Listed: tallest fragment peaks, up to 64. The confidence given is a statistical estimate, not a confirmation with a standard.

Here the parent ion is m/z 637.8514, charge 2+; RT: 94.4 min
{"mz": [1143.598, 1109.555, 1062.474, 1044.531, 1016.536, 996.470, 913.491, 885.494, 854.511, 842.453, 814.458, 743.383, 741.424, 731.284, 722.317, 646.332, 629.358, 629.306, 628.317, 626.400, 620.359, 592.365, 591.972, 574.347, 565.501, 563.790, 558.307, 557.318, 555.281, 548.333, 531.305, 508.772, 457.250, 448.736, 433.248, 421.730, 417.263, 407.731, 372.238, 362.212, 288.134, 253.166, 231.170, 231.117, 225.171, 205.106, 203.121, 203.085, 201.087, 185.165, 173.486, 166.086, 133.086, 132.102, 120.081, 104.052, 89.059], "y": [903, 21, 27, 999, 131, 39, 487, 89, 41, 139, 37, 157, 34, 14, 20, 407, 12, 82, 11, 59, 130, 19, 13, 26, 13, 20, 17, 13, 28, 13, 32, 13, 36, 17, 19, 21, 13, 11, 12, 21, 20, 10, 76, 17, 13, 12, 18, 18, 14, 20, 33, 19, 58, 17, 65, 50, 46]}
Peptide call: RLFNDPVAMVL
Match probability: 99%
Mods: none
Formula: C58H95N15O15S
Calculated mass: 1273.6853 Da
Mass error: +2.3 ppm
Explained intensity: 83%
Bonds covered: 8 of 10
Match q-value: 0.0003
Taxon: Homo sapiens
Observed mass: 1273.688 Da
Marked peaks:
mz,ion
132.102,y1
231.170,y2
362.212,y3
433.248,y4
417.263,b3
531.305,b4
646.332,b5
743.383,b6
842.453,b7
421.730,b7++
913.491,b8
457.250,b8++
1044.531,b9
1143.598,b10
253.166,b2-NH3
628.317,b5-H2O
629.306,b5-NH3
448.736,b8-NH3++
563.790,b10-NH3++
814.458,a7
885.494,a8
1016.536,a9
203.085,internal-AM
203.121,internal-MV-CO
231.117,internal-MV
104.052,immonium M
120.081,immonium F

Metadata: The sample was prepared from Homo sapiens. Experimental condition: run type: fraction series; strain: SK-N-MC expressing HLA-A*02:01; material: cells; health: Ewing sarcoma; treatment: untreated; extract: HLA class I peptides (bb7.2 immunoprecipitation); fraction: 10. No digest: the peptides were measured without adding a protease. The measurements were made on Orbitrap Fusion.